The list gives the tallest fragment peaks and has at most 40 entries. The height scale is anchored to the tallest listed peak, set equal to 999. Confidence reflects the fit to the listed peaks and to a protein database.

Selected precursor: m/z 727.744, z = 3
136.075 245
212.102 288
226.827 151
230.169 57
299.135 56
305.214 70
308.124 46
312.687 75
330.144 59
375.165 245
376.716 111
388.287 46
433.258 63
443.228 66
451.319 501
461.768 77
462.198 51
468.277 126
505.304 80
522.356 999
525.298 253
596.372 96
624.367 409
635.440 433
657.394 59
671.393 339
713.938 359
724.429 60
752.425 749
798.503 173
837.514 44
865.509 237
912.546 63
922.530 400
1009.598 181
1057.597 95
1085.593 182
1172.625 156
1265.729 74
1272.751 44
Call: (+304.21)-YGVQIGYSPNYLAK(+304.21) (prob. 99%)
PTMs: a TMTpro tag on the N-terminus and a TMTpro tag on K14 | Formula: C90[13C]14H159N19[15N]4O27 | Theoretical neutral mass: 2180.2127 Da | Protein: Outer membrane protein beta-barrel domain-containing protein (Bd3061, Q6MIT7) | Residues the ladder does not order: none
Labelled peaks: 136.08 [imm. Y]; 212.10 [internal PN]; 299.14 [internal SPN]; 305.21 [tag ion]; 308.12 [internal GYS]; 375.17 [internal PNY]; 451.32 [y(1)]; 462.20 [internal YSPN]; 468.28 [b(1)]; 505.30 [y(6)++]; 522.36 [y(2)]; 525.30 [b(2)]; 596.37 [a(3)]; 624.37 [b(3)]; 635.44 [y(3)]; 724.43 [a(4)]; 752.43 [b(4)]; 798.50 [y(4)]; 837.51 [a(5)]; 865.51 [b(5)]; 912.55 [y(5)]; 922.53 [b(6)]; 1009.60 [y(6)]; 1057.60 [a(7)]; 1085.59 [b(7)]; 1172.63 [b(8)]

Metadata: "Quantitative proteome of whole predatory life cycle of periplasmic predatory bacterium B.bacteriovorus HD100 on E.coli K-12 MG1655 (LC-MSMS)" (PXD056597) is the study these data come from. Organism(s): Bdellovibrio bacteriovorus HD100. Sample conditions: strain: HD100 and K-12 MG1655; material: cell pellet; genotype: wild type; medium: Ca/HEPES buffer. Digestion: trypsin. Which instrument? Orbitrap Fusion Lumos.